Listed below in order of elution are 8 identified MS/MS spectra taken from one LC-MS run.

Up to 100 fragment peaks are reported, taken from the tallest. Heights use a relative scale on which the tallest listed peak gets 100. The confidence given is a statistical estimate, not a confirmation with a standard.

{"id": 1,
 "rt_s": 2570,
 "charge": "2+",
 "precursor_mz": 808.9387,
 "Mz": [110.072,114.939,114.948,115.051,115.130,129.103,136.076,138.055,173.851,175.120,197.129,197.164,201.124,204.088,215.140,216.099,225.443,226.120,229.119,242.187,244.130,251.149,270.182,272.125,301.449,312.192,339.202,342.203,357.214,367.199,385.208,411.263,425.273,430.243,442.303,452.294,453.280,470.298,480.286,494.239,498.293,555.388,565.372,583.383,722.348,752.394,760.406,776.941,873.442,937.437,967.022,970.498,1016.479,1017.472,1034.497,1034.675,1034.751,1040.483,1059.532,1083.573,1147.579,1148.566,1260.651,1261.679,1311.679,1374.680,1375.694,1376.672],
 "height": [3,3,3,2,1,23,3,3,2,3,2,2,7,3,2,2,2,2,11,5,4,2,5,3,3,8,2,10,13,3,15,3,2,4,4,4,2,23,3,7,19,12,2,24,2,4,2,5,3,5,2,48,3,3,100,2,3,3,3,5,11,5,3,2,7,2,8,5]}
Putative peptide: IKDLLPSGAIDAM(+15.99)TR
Confidence: near certain, 99%
Mods: oxidation on M13
Theoretical neutral mass: 1615.8603 Da
Precursor error: +1.5 ppm
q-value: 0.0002
Neutral mass: 1615.863 Da
Fragment matches: 175.12 y1 | 494.24 y4 | 722.35 y6 | 937.44 y9 | 1034.50 y10 | 1147.58 y11 | 1260.65 y12 | 1375.69 y13 | 752.39 y14^2 | 242.19 b2 | 357.21 b3 | 470.30 b4 | 583.38 b5 | 430.24 y4-CH4SO | 873.44 y9-CH4SO | 970.50 y10-CH4SO | 1016.48 y10-H2O | 1017.47 y10-NH3 | 339.20 b3-H2O | 452.29 b4-H2O | 565.37 b5-H2O | 442.30 a4 | 555.39 a5 | 776.94 precursor-CH4SO^2 | 201.12 internal DL-CO | 216.10 internal SGA | 229.12 internal DL | 244.13 internal KD | 342.20 internal DLL | 411.26 internal LLPS

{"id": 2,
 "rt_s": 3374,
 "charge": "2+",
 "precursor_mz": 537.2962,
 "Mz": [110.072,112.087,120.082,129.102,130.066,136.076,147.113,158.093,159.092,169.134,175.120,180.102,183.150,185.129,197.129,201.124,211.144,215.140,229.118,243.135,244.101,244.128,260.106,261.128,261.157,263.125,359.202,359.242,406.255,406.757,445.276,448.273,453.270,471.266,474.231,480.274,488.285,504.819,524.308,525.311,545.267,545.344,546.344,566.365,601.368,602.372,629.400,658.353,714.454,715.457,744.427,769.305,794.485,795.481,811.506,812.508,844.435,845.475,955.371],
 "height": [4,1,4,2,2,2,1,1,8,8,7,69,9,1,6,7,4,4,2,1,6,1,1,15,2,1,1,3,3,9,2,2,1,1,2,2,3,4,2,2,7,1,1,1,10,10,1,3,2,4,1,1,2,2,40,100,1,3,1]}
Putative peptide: DLTDALGQIK
Confidence: very likely, 90%
Mods: none
Theoretical neutral mass: 1072.5764 Da
Precursor error: +1.3 ppm
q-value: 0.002
Source protein: Spectrin beta chain, non-erythrocytic 5 isoform X1 (sptbn5, A0AB32T6Z4)
Neutral mass: 1072.578 Da
Fragment matches: 147.11 y1 | 445.28 y4 | 629.40 y6 | 744.43 y7 | 845.48 y8 | 229.12 b2 | 129.10 y1-H2O | 471.27 y9-NH3^2 | 201.12 a2

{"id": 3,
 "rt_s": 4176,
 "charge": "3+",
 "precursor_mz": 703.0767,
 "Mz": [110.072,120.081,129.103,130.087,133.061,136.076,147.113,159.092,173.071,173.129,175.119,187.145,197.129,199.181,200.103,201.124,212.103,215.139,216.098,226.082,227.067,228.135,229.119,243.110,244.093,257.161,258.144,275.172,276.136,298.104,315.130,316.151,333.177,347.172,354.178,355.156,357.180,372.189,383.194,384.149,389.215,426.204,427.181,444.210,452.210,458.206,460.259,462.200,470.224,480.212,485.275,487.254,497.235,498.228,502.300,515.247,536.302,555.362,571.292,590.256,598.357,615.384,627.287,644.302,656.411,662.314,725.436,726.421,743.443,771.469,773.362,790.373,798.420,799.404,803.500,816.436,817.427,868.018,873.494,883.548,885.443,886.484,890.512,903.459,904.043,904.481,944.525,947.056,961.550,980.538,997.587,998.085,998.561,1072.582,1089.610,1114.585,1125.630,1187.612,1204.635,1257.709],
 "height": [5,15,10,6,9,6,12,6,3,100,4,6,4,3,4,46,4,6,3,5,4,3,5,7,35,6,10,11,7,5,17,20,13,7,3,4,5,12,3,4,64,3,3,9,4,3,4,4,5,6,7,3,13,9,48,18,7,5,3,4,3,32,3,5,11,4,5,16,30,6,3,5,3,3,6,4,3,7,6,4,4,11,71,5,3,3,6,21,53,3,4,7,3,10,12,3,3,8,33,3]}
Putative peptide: LTSAEALRPSVVNITGPLIR
Confidence: very likely, 90%
Mods: none
Theoretical neutral mass: 2106.2161 Da
Precursor error: -3.7 ppm
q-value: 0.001
Source protein: Stalled ribosome sensor GCN1 (gcn1, A0AC58G8S1)
Neutral mass: 2106.208 Da
Fragment matches: 175.12 y1 | 555.36 y5 | 656.41 y6 | 883.55 y8 | 803.50 y15^2 | 868.02 y16^2 | 947.06 y18^2 | 997.59 y19^2 | 215.14 b2 | 1125.63 b11 | 726.42 b14^2 | 197.13 b2-H2O | 187.15 a2 | 998.09 y19^2 M+1
Probably co-isolated: SLDQAFQILNQK (2+, m/z 702.88): 147.11 y1 | 201.12 b2 | 275.17 y2 | 316.15 b3 | 389.22 y3 | 444.21 b4 | 502.30 y4 | 515.25 b5 | 615.38 y5 | 662.31 b6 | 743.44 y6 | 790.37 b7 | 890.51 y7 | 903.46 b8 | 961.55 y8 | 1089.61 y9 | 1204.64 y10

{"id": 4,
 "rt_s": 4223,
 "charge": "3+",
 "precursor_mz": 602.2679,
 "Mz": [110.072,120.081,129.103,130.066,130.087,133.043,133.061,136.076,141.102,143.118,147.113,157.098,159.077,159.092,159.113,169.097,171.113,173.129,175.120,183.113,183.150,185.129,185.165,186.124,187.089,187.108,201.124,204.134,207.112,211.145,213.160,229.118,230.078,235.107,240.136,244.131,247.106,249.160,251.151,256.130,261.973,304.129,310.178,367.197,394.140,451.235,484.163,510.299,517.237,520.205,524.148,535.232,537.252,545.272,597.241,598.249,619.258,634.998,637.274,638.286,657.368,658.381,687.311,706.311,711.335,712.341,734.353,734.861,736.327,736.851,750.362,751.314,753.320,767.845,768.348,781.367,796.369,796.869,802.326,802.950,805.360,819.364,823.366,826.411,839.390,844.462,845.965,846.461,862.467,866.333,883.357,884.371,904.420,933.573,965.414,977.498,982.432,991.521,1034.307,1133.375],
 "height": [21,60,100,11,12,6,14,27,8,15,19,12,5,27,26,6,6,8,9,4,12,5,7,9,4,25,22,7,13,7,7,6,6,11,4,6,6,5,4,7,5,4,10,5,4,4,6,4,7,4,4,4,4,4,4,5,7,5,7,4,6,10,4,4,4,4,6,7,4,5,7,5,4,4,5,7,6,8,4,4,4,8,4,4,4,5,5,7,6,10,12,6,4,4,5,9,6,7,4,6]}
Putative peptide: VSSFTDWVDKVM(+15.99)M(+15.99)NN
Confidence: near certain, 99%
Mods: oxidation on M12 and oxidation on M13
Theoretical neutral mass: 1803.7808 Da
Precursor error: +0.6 ppm
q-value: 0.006
Source protein: Elastase 3-like (ela3l, A2BGP5)
Neutral mass: 1803.782 Da
Fragment matches: 133.06 y1 | 247.11 y2 | 394.14 y3 | 768.35 y6 | 883.36 y7 | 982.43 y8 | 187.11 b2 | 637.27 b6 | 823.37 b7 | 230.08 y2-NH3 | 524.15 y4-NH3 | 751.31 y6-NH3 | 819.36 y7-CH4SO | 866.33 y7-NH3 | 965.41 y8-NH3 | 169.10 b2-H2O | 256.13 b3-H2O | 805.36 b7-H2O | 904.42 b8-H2O | 159.11 a2 | 120.08 immonium F | 159.09 immonium W

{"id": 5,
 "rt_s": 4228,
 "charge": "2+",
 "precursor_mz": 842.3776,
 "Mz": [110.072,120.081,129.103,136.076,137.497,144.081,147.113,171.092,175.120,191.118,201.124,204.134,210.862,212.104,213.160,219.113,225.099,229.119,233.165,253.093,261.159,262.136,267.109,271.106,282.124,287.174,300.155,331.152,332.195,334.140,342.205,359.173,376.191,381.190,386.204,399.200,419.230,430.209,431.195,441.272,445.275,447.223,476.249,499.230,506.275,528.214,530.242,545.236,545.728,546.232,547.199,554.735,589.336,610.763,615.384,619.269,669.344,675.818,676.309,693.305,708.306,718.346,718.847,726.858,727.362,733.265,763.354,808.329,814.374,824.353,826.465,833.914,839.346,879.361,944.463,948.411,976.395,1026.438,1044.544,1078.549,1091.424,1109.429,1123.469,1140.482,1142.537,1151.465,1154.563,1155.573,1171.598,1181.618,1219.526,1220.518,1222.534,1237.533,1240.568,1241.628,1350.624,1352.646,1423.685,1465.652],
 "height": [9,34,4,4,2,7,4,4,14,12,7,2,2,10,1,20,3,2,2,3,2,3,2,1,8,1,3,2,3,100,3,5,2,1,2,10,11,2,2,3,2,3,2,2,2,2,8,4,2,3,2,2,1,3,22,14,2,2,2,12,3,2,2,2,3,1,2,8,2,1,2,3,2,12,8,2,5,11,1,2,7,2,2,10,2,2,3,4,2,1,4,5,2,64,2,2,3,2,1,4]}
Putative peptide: FADLPNFADYMHDK
Confidence: near certain, 99%
Mods: none
Theoretical neutral mass: 1682.7399 Da
Precursor error: +0.4 ppm
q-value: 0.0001
Source protein: Sucrase-isomaltase, intestinal (si, A0AC58HWA7)
Neutral mass: 1682.741 Da
Fragment matches: 147.11 y1 | 399.20 y3 | 530.24 y4 | 693.31 y5 | 808.33 y6 | 879.36 y7 | 1026.44 y8 | 1140.48 y9 | 1237.53 y10 | 619.27 y10^2 | 1350.62 y11 | 675.82 y11^2 | 1465.65 y12 | 219.11 b2 | 334.14 b3 | 447.22 b4 | 129.10 y1-H2O | 381.19 y3-H2O | 1219.53 y10-H2O | 1220.52 y10-NH3 | 610.76 y10-NH3^2 | 191.12 a2 | 419.23 a4 | 201.12 internal DL-CO | 212.10 internal PN | 225.10 internal HD-CO | 229.12 internal DL | 253.09 internal HD | 300.16 internal ADL | 359.17 internal PNF | 430.21 internal PNFA | 545.24 internal PNFAD | 547.20 internal DYMH | 708.31 internal PNFADY | 110.07 immonium H | 120.08 immonium F | 136.08 immonium Y

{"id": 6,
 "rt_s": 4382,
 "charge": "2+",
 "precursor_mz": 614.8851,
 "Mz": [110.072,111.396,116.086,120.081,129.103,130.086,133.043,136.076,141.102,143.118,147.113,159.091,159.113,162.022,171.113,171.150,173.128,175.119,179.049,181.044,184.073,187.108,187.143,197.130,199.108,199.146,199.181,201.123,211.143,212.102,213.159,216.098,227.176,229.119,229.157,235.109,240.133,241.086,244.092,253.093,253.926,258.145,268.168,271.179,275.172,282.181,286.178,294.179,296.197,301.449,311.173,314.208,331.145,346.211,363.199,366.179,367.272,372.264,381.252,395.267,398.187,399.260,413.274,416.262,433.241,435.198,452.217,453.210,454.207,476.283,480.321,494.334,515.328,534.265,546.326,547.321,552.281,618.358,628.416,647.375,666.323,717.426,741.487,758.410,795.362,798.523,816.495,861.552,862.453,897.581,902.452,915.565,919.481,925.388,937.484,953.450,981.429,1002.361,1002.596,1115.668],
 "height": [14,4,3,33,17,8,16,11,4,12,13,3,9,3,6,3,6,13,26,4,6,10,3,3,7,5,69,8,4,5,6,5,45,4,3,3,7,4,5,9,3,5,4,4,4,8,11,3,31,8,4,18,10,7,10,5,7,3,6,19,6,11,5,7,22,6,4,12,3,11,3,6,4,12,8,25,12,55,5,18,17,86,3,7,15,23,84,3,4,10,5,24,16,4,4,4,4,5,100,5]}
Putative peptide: LLSVVVAALTSR
Confidence: near certain, 99%
Mods: none
Theoretical neutral mass: 1227.7551 Da
Precursor error: +0.5 ppm
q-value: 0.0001
Source protein: Hemoglobin, beta adult 2 (hbba2, Q6ZM12)
Neutral mass: 1227.756 Da
Fragment matches: 175.12 y1 | 363.20 y3 | 476.28 y4 | 547.32 y5 | 618.36 y6 | 717.43 y7 | 816.50 y8 | 915.57 y9 | 1002.60 y10 | 227.18 b2 | 314.21 b3 | 413.27 b4 | 296.20 b3-H2O | 395.27 b4-H2O | 494.33 b5-H2O | 199.18 a2 | 143.12 internal VA-CO | 159.11 internal SV-CO | 171.11 internal VA | 171.15 internal VV-CO | 173.13 internal LS-CO | 187.11 internal SV | 199.15 internal VV | 201.12 internal LS | 268.17 internal SVV-H2O | 286.18 internal SVV | 399.26 internal LSVV
Probably co-isolated: HDLSVNEEGSQTISAQK (3+, m/z 614.97): 147.11 y1 | 253.09 b2 | 275.17 y2 | 346.21 y3 | 366.18 b3 | 433.24 y4 | 453.21 b4 | 546.33 y5 | 552.28 b5 | 647.38 y6 | 666.32 b6 | 795.36 b7 | 919.48 y9 | 981.43 b9

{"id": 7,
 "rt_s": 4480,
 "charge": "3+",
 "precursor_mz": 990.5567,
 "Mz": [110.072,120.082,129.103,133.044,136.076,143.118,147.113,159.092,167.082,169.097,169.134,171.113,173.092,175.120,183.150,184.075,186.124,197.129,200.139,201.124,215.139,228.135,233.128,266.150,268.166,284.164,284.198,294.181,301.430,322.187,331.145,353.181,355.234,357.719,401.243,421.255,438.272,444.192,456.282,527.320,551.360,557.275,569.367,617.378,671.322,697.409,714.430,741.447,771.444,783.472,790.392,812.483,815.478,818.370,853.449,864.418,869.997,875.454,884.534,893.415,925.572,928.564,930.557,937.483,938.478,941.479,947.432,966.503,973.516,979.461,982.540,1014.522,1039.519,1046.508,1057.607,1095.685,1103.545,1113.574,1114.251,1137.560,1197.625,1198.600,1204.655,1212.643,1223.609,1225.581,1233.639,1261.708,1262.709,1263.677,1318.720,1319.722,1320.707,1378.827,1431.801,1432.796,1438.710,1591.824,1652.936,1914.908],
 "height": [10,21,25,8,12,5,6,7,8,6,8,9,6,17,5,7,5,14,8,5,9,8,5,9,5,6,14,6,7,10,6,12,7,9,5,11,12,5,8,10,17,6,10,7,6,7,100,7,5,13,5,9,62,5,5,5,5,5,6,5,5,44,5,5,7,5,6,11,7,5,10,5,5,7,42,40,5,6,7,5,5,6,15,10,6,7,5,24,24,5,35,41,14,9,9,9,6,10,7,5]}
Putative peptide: AVLATLKPSTLPSVC(+57.02)LGGFEITPPVVFR
Confidence: near certain, 99%
Mods: carbamidomethylation on C15
Theoretical neutral mass: 2968.6460 Da
Precursor error: +0.8 ppm
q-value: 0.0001
Source protein: Nucleophosmin (npm1a, E7FCU0)
Neutral mass: 2968.648 Da
Fragment matches: 175.12 y1 | 322.19 y2 | 421.26 y3 | 617.38 y5 | 714.43 y6 | 357.72 y6^2 | 815.48 y7 | 928.56 y8 | 1057.61 y9 | 1318.72 y12 | 1431.80 y13 | 1591.82 y14 | 171.11 b2 | 284.20 b3 | 355.23 b4 | 456.28 b5 | 569.37 b6 | 1095.69 b11 | 1378.83 b14 | 697.41 y6-NH3 | 438.27 b5-H2O | 551.36 b6-H2O | 143.12 a2 | 169.13 internal PV-CO | 173.09 internal AT | 197.13 internal PV | 215.14 internal TL | 228.14 internal LGG | 294.18 internal PPV | 331.15 internal C(+57.02)LG | 444.19 internal PSVC(+57.02) | 557.28 internal PSVC(+57.02)L | 120.08 immonium F | 133.04 immonium C(cam) | 1319.72 y12 M+1 | 1432.80 y13 M+1

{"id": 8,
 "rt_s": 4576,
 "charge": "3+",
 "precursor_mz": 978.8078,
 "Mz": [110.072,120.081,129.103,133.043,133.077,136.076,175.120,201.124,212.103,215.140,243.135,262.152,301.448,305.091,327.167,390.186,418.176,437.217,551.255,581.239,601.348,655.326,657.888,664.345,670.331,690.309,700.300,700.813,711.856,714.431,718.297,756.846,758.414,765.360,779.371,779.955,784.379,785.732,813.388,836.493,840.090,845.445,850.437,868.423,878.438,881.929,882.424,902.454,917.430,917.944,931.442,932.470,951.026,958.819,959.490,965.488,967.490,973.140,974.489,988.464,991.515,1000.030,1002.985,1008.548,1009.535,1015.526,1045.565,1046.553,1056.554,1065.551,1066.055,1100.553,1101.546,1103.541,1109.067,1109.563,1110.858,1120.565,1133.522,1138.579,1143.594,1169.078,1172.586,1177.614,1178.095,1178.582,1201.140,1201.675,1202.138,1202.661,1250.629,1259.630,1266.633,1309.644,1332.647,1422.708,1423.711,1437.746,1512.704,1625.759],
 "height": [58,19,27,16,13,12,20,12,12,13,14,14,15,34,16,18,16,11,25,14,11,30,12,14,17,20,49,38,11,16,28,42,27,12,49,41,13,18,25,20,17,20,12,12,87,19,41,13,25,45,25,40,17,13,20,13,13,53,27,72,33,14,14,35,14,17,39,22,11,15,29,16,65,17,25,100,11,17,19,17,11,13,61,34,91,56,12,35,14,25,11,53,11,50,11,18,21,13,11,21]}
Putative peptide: SGC(+57.02)LYHSTVQHELLHALGFNHEQTR
Confidence: near certain, 99%
Mods: carbamidomethylation on C3
Theoretical neutral mass: 2933.3991 Da
Precursor error: +0.8 ppm
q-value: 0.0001
Neutral mass: 2933.402 Da
Fragment matches: 175.12 y1 | 670.33 y5 | 784.38 y6 | 931.44 y7 | 988.46 y8 | 1101.55 y9 | 1172.59 y10 | 1309.64 y11 | 655.33 y11^2 | 1422.71 y12 | 711.86 y12^2 | 965.49 y16^2 | 1065.55 y18^2 | 1109.07 y19^2 | 1177.61 y20^2 | 305.09 b3 | 418.18 b4 | 581.24 b5 | 718.30 b6 | 1133.52 b10 | 700.30 b12^2 | 1512.70 b13 | 756.85 b13^2 | 1625.76 b14 | 813.39 b14^2 | 881.93 b15^2 | 917.43 b16^2 | 1056.55 y18-H2O^2 | 1100.55 y19-NH3^2 | 1169.08 y20-NH3^2 | 1250.63 y21-NH3^2 | 690.31 a6 | 973.14 precursor-NH3^3 | 110.07 immonium H | 120.08 immonium F | 133.04 immonium C(cam) | 136.08 immonium Y | 1066.06 y18^2 M+1 | 1423.71 y12 M+1

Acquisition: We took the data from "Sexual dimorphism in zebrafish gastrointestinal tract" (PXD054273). Origin (species): Danio rerio. Label-free proteomics of the zebrafish gastrointestinal tract to identify proteins underlying sexual dimorphism in digestion, absorption and drug metabolism. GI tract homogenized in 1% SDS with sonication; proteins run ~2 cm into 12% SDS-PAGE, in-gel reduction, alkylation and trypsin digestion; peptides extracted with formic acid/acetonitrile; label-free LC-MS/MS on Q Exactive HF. Recorded for this sample: material: gastrointestinal tract. Digestion: trypsin. Instrument and fragmentation method: Q Exactive HF, HCD.